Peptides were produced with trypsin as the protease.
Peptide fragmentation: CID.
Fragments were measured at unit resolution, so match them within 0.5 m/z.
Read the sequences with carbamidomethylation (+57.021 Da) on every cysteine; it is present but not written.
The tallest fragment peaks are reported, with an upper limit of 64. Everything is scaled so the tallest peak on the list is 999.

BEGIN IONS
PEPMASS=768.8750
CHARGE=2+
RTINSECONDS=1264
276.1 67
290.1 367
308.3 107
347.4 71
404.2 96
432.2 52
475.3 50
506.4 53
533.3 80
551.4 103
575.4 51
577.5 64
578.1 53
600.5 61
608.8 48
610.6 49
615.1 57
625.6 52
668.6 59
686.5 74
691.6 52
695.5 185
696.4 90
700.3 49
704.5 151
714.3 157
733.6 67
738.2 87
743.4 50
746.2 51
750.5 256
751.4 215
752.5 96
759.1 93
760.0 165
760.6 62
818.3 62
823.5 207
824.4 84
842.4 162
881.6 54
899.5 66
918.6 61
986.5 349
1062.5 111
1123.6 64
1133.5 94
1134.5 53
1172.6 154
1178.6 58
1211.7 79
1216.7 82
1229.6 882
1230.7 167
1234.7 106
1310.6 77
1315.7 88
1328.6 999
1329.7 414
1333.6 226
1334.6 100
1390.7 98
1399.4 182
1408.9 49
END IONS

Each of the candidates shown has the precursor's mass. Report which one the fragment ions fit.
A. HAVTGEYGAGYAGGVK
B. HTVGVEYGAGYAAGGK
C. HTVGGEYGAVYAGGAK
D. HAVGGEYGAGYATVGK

D.

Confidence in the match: 99%
Assignments: 290.1: b3-H2O | 308.3: b3 | 347.4: b4-H2O | 404.2: y4 or b5-H2O | 475.3: y5 | 533.3: b6-H2O | 551.4: b6 | 686.5: a7 | 695.5: y7 | 700.3: y15++ | 714.3: b7 | 743.4: a8 | 760.0: precursor-H2O++ | 823.5: y9 | 842.4: b9 | 881.6: b10-H2O | 899.5: b10 | 986.5: y10 | 1062.5: b11 | 1133.5: b12 | 1134.5: b12 iso1 | 1172.6: y12 | 1211.7: y13-H2O | 1216.7: b13-H2O | 1229.6: y13 | 1230.7: y13 iso1 | 1234.7: b13 | 1310.6: y14-H2O | 1315.7: b14-H2O | 1328.6: y14 | 1329.7: y14 iso1 | 1333.6: b14 | 1334.6: b14 iso1 | 1390.7: b15